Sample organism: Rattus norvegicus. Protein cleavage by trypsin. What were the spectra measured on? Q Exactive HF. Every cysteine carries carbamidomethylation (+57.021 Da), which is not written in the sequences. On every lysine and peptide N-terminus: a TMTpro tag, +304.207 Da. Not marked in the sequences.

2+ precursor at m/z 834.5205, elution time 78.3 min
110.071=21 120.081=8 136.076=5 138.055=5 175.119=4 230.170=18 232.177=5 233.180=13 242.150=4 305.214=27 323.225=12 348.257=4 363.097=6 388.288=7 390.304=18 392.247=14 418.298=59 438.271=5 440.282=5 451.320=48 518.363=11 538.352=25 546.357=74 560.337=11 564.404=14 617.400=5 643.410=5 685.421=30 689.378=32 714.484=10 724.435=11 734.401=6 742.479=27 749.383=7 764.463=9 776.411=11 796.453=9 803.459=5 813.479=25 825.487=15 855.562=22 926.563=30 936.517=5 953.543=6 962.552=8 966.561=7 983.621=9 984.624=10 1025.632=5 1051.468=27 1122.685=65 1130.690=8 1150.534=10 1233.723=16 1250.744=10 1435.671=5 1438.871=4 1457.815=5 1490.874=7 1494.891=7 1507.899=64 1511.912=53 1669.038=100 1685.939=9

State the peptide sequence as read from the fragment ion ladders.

The uncharged mass of the precursor at m/z 834.5205 (2+) is 1667.026 Da.

y ladder, read from the C-terminal end, beginning with water plus a proton (19.018):
y1 451.320: +432.302 = K(+304.21)
y2 538.352: +87.032 = S
y3 685.421: +147.069 = F
y4 813.479: +128.058 = Q
y5 926.563: +113.084 = L/I
y6 1025.632: +99.069 = V
y7 1122.685: +97.053 = P
y8 1250.744: +128.059 = Q
Mass difference, last y ion to MH+: 417.29 = L/I with the terminal +304.21

The b series is read from the N-terminus and starts from a proton (1.007):
b1 418.298: +417.291 = L/I with the terminal +304.21
b2 546.357: +128.059 = Q
b3 643.410: +97.053 = P
b4 742.479: +99.069 = V
b5 855.562: +113.083 = L/I
b6 983.621: +128.059 = Q
b7 1130.690: +147.069 = F
From the last b ion to the whole peptide (MH+ - H2O): 519.33 = a gap, perhaps K(+304.21) + S

Answer: the peptide is LQPVLQFSK, with calculated mass 1667.027 Da. Telling L from I takes more than these masses.

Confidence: 0.99
Explained peaks: 120.081 imm(F) | 242.150 LQ internal | 305.214 cleaved tag | 390.304 a1 | 418.298 b1 | 438.271 QPVL internal | 451.320 y1 | 518.363 a2 | 538.352 y2 | 546.357 b2 | 643.410 b3 | 685.421 y3 | 714.484 a4 | 742.479 b4 | 796.453 y4-17 | 813.479 y4 | 855.562 b5 | 926.563 y5 | 983.621 b6 | 984.624 b6 13C | 1025.632 y6 | 1122.685 y7 | 1130.690 b7 | 1233.723 y8-17 | 1250.744 y8
Probable co-eluting peptide: SPAESCDVLGDIQTCIK (3+), giving 560.337 b3 | 564.404 y2 | 689.378 b4 | 724.435 y3 | 776.411 b5 | 825.487 y4 | 953.543 y5 | 1051.468 b7 | 1150.534 b8 | 1435.671 b11